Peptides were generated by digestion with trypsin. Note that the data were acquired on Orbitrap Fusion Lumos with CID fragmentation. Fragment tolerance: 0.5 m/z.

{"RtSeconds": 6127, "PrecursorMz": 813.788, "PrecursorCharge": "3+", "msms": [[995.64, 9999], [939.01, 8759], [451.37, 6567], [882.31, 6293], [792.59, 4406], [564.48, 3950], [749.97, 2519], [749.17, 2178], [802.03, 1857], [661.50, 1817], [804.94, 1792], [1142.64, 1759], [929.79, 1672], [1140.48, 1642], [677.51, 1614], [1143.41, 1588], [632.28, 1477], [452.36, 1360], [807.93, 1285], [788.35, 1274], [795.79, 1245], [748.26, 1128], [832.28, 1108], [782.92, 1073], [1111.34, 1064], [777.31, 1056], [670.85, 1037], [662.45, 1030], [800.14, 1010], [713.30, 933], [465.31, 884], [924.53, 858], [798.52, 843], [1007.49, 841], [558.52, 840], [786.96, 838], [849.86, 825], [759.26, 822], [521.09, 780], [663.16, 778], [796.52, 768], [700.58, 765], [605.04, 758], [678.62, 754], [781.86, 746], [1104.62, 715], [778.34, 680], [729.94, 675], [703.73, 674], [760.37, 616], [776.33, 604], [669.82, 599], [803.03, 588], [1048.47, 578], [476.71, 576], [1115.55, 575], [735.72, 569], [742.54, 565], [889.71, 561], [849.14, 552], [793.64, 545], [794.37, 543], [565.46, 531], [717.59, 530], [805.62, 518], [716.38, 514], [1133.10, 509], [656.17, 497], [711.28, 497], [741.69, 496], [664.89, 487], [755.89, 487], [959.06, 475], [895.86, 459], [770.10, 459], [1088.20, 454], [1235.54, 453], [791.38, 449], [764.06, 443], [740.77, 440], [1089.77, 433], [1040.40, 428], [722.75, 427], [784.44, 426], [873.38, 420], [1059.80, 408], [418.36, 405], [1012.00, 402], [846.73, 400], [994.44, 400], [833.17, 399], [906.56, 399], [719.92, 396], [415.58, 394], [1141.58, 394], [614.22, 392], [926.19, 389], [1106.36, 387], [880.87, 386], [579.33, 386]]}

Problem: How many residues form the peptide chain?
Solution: Residues: 16.

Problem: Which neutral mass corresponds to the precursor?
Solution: That works out to 2438.342 Da: (m/z − 1.00728) × 3.

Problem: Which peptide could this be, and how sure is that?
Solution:
#1 [TMTpro]-LTWTYAANVGEHDLLK[TMTpro] (0.99)

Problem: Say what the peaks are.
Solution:
418.36 → b1
451.37 → y1
452.36 → y1+i
465.31 → y5^2
558.52 → y7^2
564.48 → y2
565.46 → y2+i
664.89 → y9^2
677.51 → y3
678.62 → y3+i
700.58 → y10^2
792.59 → y4
793.64 → y4+i
807.93 → precursor-H2O^3
882.31 → b13^2

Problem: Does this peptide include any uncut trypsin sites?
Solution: No.

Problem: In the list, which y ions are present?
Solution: y1, y2, y3, y4, y5, y7, y9 and y10.

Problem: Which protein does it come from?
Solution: Intermembrane lipid transfer protein VPS13C (VPS13C, Q709C8), residues 3020 to 3035.